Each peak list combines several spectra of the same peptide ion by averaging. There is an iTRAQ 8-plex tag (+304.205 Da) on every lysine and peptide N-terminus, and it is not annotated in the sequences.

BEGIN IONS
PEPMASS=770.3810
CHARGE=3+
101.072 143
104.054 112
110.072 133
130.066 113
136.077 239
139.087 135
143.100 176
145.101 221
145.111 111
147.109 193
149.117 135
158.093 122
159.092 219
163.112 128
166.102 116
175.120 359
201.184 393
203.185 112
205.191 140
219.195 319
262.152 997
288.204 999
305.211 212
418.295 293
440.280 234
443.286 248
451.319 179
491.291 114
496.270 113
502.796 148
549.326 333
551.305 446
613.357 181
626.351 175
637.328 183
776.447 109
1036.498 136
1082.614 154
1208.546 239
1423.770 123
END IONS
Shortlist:
#1 WIRPEN(+0.98)GDLMQTWDSR (90%)
Modified residues: deamidation on N6
Molecular formula: C94[13C]7H153N28[15N]O31S
Monoisotopic mass: 2308.1213 Da
Bonds covered: 5 of 15
Species: Escherichia coli
Residues whose order the peaks leave open: I2-N6, G7-D8, L9-D14
Matched peaks: 101.072 (imm Q) | 104.054 (imm M) | 158.093 (y1-NH3) | 159.092 (imm W) | 175.120 (y1) | 262.152 (y2) | 305.211 (whole tag) | 491.291 (b1) | 551.305 (b6^2+) | 637.328 (b8^2+) | 1036.498 (y8) | 1208.546 (y10)

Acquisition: The analysed material came from Escherichia coli. Ions fragmented via HCD.